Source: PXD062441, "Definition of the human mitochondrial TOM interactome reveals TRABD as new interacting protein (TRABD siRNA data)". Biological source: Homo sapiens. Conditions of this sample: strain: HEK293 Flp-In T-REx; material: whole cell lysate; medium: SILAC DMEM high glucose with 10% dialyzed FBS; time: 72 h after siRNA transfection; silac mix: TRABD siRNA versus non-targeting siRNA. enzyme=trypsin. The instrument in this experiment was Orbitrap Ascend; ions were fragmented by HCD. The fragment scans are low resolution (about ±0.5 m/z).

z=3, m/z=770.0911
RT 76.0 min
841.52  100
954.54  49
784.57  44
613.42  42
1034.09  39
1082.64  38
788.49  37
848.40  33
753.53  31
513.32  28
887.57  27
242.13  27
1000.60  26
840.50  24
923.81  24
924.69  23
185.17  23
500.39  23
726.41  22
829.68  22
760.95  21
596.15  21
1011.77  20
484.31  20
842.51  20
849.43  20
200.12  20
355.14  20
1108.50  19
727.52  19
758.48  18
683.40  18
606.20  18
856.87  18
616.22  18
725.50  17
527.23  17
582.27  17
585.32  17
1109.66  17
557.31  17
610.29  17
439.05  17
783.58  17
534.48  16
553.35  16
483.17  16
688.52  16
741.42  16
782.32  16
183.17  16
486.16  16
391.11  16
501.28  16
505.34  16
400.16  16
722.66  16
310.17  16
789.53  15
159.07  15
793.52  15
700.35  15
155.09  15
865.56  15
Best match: QANWLSVSNIIQLGGTIIGSAR[Label:13C(6)15N(4)]
Conf.: 99%
Close rivals: none
Chemical formula: C95[13C]6H168N26[15N]4O31
Monoisotopic mass: 2307.2574 Da
Precursor error: -2.6 ppm
Matched intensity: 38%
Cleavages seen: 12 of 21
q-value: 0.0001
From protein: ATP-dependent 6-phosphofructokinase, liver type (PFKL, P17858)
Protein positions: 67-88
Measured neutral mass: 2307.251 Da
Explained peaks:
| m/z | ion |
|---|---|
| 185.17 | y_1 |
| 400.16 | y_4 |
| 513.32 | y_5 |
| 784.57 | y_8 |
| 841.52 | y_9 |
| 954.54 | y_10 |
| 1082.64 | y_11 |
| 848.40 | y_17(2+) |
| 200.12 | b_2 |
| 500.39 | b_4 |
| 613.42 | b_5 |
| 700.35 | b_6 |
| 1000.60 | b_9 |
| 183.17 | b_2-17 |
| 483.17 | b_4-17 |
| 683.40 | b_6-17 |
| 159.07 | Imm-W |
| 842.51 | y_9 iso1 |